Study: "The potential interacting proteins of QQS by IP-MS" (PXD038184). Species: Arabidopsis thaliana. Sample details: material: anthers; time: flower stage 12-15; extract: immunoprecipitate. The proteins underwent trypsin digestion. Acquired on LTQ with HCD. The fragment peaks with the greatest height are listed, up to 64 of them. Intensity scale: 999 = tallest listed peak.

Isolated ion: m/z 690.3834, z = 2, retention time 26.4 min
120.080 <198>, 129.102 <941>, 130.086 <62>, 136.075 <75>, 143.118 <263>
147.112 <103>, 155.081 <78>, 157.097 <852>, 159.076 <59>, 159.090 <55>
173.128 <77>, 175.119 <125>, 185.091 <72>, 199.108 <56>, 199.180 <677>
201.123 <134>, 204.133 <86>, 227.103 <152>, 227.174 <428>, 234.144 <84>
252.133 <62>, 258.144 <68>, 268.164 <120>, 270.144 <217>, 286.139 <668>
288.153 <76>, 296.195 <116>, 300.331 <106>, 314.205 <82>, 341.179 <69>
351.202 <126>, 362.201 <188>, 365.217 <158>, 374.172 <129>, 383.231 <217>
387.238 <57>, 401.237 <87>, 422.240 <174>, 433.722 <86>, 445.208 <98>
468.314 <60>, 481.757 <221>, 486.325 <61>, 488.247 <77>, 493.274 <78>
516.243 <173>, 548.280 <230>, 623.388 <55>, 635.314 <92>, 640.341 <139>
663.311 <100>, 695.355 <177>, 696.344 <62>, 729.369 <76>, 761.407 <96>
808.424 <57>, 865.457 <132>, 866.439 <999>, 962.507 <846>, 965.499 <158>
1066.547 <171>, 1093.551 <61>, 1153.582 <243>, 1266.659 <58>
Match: LLSSIPEFAAFGK (prob. 0.99)
Bonds covered: 11 of 12
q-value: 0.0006
From protein: Coatomer subunit gamma (At4g34450, Q0WW26)
Residues: 625-637
Species: Arabidopsis thaliana
Order taken from the database: P6-E7
Annotation: Imm-F = 120.080; y1-H2O+ = 129.102; y1-NH3+ = 130.086; y1+ = 147.112; int LS-CO = 173.128; int PE-CO = 199.108; a2+ = 199.180; int LS = 201.123; y2+ = 204.133; int PE = 227.103; b2+ = 227.174; int LSS-H2O = 270.144; int LSS = 288.153; b3-H2O+ = 296.195; b3+ = 314.205; y3+ = 351.202; b4-H2O+ = 383.231; b4+ = 401.237; y4+ = 422.240; y8++ = 433.722; int PEFA = 445.208; y5+ = 493.274; int PEFAA = 516.243; y6+ = 640.341; int PEFAAF = 663.311; y8+ = 866.439; y10+ = 1066.547; y11+ = 1153.582; y12+ = 1266.659